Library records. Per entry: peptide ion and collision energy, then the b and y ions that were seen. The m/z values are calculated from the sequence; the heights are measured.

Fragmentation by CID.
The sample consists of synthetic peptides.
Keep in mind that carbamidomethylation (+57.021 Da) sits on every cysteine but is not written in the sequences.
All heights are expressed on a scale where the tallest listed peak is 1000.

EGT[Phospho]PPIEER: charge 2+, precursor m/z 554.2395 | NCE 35
175.119(50) = y1+
187.071(10) = b2+
304.162(260) = y2+
322.174(60) = y5++
368.085(210) = b3+
370.701(1000) = y6++
433.204(480) = y3+
461.208(20) = y7++
489.718(10) = y8++
546.288(50) = y4+
643.341(130) = y5+
675.275(10) = b6+
740.394(530) = y6+

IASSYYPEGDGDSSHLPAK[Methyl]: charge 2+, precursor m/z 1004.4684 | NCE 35
329.218(70) = y3+
442.302(30) = y4+
522.256(20) = b5+
579.361(30) = y5+
662.312(90) = y13++
666.393(10) = y6+
685.319(100) = b6+
743.844(170) = y14++
753.425(100) = y7+
782.372(10) = b7+
825.376(30) = y15++
868.452(50) = y8+
911.415(50) = b8+
912.408(210) = y17++
924.408(10) = b18++
925.474(180) = y9+
947.926(20) = y18++
968.436(20) = b9+
1040.501(30) = y10+
1083.463(70) = b10+
1097.522(140) = y11+
1226.565(30) = y12+
1255.511(30) = b12+
1323.618(1000) = y13+
1486.681(170) = y14+
1566.634(30) = b15+
1649.744(20) = y15+
1679.718(130) = b16+

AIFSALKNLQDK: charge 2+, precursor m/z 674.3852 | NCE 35
262.140(110) = y2+
332.197(80) = b3+
373.214(100) = y6++
390.198(150) = y3+
419.229(60) = b4+
423.248(30) = b8++
429.756(20) = y7++
465.274(50) = y8++
490.266(160) = b5+
503.282(500) = y4+
508.790(90) = y9++
543.819(70) = b10++
582.325(1000) = y10++
601.332(50) = b11++
603.350(230) = b6+
617.325(550) = y5+
638.867(100) = y11++
731.445(50) = b7+
745.420(500) = y6+
845.488(350) = b8+
858.504(510) = y7+
929.541(260) = y8+
958.572(310) = b9+
1016.573(380) = y9+
1086.631(180) = b10+
1163.642(240) = y10+
1201.658(140) = b11+

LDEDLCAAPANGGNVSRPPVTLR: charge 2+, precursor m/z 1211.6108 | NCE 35
626.860(40) = y12++
682.425(420) = y6+
683.881(160) = y13++
767.926(100) = y15++
803.445(60) = y16++
838.526(40) = y7+
888.377(20) = b8+
918.979(80) = y18++
925.558(20) = y8+
967.955(260) = b19++
975.521(1000) = y19++
1024.626(100) = y9+
1033.034(320) = y20++
1097.555(720) = y21++
1138.669(40) = y10+
1195.691(20) = y11+
1252.712(20) = y12+
1534.845(40) = y15+
1740.797(140) = b17+

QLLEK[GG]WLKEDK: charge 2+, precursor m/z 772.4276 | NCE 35
242.150(130) = b2+
262.140(600) = y2+
316.684(140) = y5++
355.234(280) = b3+
391.182(590) = y3+
484.277(260) = b4+
513.293(180) = b7++
519.277(860) = y4+
530.793(630) = y7++
577.340(50) = b8++
595.314(290) = y8++
632.361(740) = y5+
641.861(150) = b9++
651.856(1000) = y9++
699.375(780) = b10++
708.398(540) = y10++
726.414(210) = b5+
818.441(890) = y6+
912.494(190) = b6+
1025.578(410) = b7+
1060.579(670) = y7+
1153.673(160) = b8+
1189.621(450) = y8+
1282.715(230) = b9+
1302.705(450) = y9+
1397.742(350) = b10+
1415.789(70) = y10+